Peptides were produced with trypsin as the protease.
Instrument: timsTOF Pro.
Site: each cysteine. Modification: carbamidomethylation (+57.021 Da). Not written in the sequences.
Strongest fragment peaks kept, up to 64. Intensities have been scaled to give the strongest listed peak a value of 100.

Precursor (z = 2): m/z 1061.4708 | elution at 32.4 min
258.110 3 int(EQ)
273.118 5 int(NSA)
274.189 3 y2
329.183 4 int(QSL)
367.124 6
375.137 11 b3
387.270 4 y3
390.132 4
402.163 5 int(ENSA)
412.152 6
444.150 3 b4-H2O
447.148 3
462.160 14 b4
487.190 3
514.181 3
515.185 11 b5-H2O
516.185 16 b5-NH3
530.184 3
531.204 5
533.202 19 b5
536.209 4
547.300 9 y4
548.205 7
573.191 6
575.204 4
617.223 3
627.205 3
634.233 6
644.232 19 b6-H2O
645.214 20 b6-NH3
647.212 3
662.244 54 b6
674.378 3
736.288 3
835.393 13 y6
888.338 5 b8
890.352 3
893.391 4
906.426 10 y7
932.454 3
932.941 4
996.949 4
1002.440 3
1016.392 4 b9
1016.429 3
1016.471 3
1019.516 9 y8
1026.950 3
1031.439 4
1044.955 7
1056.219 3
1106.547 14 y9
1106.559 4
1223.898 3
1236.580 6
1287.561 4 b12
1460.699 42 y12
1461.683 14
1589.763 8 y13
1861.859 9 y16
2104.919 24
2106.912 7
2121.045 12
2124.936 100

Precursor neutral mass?
It comes to 2120.927 Da, via (m/z − 1.00728) × 2.

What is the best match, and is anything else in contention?
MENSAEPEQSLACQCLVR
Est. probability: 99%

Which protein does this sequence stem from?
Beta-lactoglobulin (LGB, P02754, Bos taurus), residues 123 to 140.

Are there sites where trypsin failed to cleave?
Count: 0.

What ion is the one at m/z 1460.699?
Identity of m/z 1460.699: y12 - the last 12 residues (PEQSLACQCLVR), charge 1+.